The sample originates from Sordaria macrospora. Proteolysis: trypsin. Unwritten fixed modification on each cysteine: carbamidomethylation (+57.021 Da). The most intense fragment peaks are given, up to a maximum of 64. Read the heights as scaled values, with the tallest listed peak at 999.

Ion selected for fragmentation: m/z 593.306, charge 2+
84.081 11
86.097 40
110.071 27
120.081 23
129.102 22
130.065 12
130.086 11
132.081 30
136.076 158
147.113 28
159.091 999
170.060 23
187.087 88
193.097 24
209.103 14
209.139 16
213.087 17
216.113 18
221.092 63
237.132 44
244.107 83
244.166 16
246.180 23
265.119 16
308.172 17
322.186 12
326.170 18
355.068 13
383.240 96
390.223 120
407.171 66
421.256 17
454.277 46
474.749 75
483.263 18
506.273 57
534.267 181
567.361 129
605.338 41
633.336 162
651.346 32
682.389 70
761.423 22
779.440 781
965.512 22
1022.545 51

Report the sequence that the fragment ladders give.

Precursor record: m/z 593.306 | charge 2+ | neutral mass 1184.597 Da.

y series, C-terminal end first, starting from the mass of water plus a proton (19.018):
y1 147.113: +128.095 = K
y2 246.180: +99.067 = V
y3 383.240: +137.060 = H
y4 454.277: +71.037 = A
y5 567.361: +113.084 = L/I
y6 682.389: +115.028 = D
y7 779.440: +97.051 = P
y8 965.512: +186.072 = W
y9 1022.545: +57.033 = G
Whole peptide (MH+) minus the last y ion: 163.06 = Y

b-ion ladder, read starting at the N-terminus, from a single proton (1.007):
b2 221.092: +220.085 = a gap that fits G + Y (order open)
b3 407.171: +186.079 = W

The peptide in the match is YGWPDLAHVK, at 1184.598 Da by calculation. Telling L from I takes more than these masses.

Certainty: firm, 99%
Peaks accounted for: 147.113 y1+, 246.180 y2+, 383.240 y3+, 454.277 y4+, 567.361 y5+, 682.389 y6+, 779.440 y7+, 390.223 y7++, 965.512 y8+, 483.263 y8++, 1022.545 y9+, 221.092 b2+, 407.171 b3+, 129.102 y1-H2O+, 130.086 y1-NH3+, 761.423 y7-H2O+, 474.749 y8-NH3++, 193.097 a2+, 209.103 AH internal, 213.087 PD internal, 216.113 GW-CO internal, 244.107 GW internal, 308.172 AHV internal, 322.186 LAH internal, 326.170 PDL internal, 421.256 LAHV internal, 534.267 PDLAH internal, 633.336 PDLAHV internal, 84.081 immonium K-NH3, 86.097 immonium L/I, 110.071 immonium H, 136.076 immonium Y, 159.091 immonium W